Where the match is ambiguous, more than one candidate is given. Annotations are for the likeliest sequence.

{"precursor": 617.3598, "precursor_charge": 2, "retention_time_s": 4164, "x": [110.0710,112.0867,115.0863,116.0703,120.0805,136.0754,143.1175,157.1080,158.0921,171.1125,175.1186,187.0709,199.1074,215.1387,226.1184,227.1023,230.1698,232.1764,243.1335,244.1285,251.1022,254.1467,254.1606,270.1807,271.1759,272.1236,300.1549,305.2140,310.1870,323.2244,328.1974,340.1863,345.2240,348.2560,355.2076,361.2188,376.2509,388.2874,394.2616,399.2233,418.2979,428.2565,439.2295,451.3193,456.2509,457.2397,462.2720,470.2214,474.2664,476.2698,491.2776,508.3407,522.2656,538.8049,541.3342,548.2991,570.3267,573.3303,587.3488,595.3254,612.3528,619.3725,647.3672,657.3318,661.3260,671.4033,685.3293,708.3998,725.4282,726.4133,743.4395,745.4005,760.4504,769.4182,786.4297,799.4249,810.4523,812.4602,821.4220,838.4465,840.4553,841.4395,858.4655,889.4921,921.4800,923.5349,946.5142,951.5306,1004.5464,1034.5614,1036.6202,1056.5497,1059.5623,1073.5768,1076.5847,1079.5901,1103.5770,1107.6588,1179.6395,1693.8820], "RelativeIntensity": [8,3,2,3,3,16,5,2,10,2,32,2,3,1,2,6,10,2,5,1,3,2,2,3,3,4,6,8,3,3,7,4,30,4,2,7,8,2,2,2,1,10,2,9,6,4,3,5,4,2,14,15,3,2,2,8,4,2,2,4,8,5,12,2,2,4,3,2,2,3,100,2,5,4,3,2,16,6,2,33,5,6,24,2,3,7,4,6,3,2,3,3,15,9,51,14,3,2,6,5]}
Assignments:
* 175.1186 = y1
* 345.2240 = y3
* 474.2664 = y4
* 587.3488 = y5
* 858.4655 = y8
* 376.2509 = b1
* 647.3672 = b4
* 760.4504 = b5
* 889.4921 = b6
* 157.1080 = y1-H2O
* 158.0921 = y1-NH3
* 328.1974 = y3-NH3
* 456.2509 = y4-H2O
* 457.2397 = y4-NH3
* 570.3267 = y5-NH3
* 840.4553 = y8-H2O
* 841.4395 = y8-NH3
* 348.2560 = a1
* 619.3725 = a4
* 272.1236 = internal EAA
* 300.1549 = internal EAV
* 112.0867 = Imm-R-NH3
* 305.2140 = intact tag
Possible sequences:
1. [+304.2071]-AEAALEAVR (prob. 0.98)
Modified residues: a TMTpro tag on the N-terminus
Calculated monoisotopic mass: 1232.7049 Da
Precursor error: +0.1 ppm
Intensity explained: 27%
Bonds covered: 5 of 8
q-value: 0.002
Order taken from the database: E2-A4, A7-V8

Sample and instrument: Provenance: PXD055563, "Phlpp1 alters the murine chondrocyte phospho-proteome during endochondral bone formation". Organism of origin: Mus musculus. Recorded for this sample: material: chondrocytes; extract: total protein (unenriched); fraction: 09. Digestion: trypsin. Run on Orbitrap Fusion Lumos.